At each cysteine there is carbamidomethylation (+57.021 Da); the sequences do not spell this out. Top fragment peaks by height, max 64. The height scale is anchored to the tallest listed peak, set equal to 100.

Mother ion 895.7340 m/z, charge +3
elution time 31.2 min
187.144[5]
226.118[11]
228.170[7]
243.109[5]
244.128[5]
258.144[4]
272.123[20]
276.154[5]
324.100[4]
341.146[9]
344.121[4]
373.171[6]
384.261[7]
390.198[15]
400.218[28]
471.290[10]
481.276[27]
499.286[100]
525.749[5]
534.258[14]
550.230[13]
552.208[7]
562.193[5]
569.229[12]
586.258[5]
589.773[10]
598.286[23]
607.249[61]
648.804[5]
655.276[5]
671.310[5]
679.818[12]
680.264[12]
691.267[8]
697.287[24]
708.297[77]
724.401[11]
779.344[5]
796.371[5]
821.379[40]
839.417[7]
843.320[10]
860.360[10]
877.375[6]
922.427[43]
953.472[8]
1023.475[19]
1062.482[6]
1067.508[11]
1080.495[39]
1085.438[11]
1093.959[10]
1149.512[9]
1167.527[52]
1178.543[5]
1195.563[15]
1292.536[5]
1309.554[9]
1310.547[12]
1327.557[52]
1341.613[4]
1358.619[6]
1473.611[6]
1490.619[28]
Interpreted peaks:
- y2+, 276.154
- y3+, 390.198
- y4+, 550.230
- y5+, 607.249
- y6+, 708.297
- y7+, 821.379
- y8+, 922.427
- y9+, 1023.475
- y10+, 1080.495
- y11+, 1167.527
- y12+, 1327.557
- y13+, 1490.619
- y19++, 1093.959
- b3+, 272.123
- b4+, 400.218
- b5+, 499.286
- b7+, 724.401
- b8+, 839.417
- b9+, 953.472
- b10+, 1067.508
- b10++, 534.258
- b11+, 1195.563
- b11++, 598.286
- b12+, 1358.619
- b12++, 679.818
- y2-H2O+, 258.144
- y3-NH3+, 373.171
- y6-NH3+, 691.267
- y10-H2O+, 1062.482
- y11-H2O+, 1149.512
- y12-H2O+, 1309.554
- y12-H2O++, 655.276
- y19-NH3++, 1085.438
- b5-H2O+, 481.276
- b10-NH3++, 525.749
- b11-NH3+, 1178.543
- b11-NH3++, 589.773
- b12-NH3+, 1341.613
- b12-NH3++, 671.310
- a3+, 244.128
- a5+, 471.290
- int PQ, 226.118
- int VK, 228.170
- int NQ, 243.109
- int YC, 324.100
- int PQD, 341.146
- int DNN, 344.121
- int GVKV, 384.261
- int PQDNN, 569.229
- int PQDNNQ, 697.287
- y12-H2O+ 13C, 1310.547
Putative IDs:
  DGVKVPQDNNQYCSGTTLTGCNEK	0.99
Formula: C108H173N33O43S2
Monoisotopic mass: 2684.1806 Da
Error: -0.2 ppm
Matched intensity: 92%
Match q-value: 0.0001
Precursor neutral mass: 2684.180 Da

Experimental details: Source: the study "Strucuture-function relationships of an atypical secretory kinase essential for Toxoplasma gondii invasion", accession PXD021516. Sample species: Toxoplasma gondii GT1. Toxoplasma gondii tachyzoites with the rhoptry kinase RON13 knocked down were compared with parental parasites. RON4 was immunoprecipitated and analysed by mass spectrometry to study the RON complex. The study aims to show how RON13 affects phosphorylation and invasion. Peptides were produced with trypsin as the protease. Which instrument? Q Exactive Plus.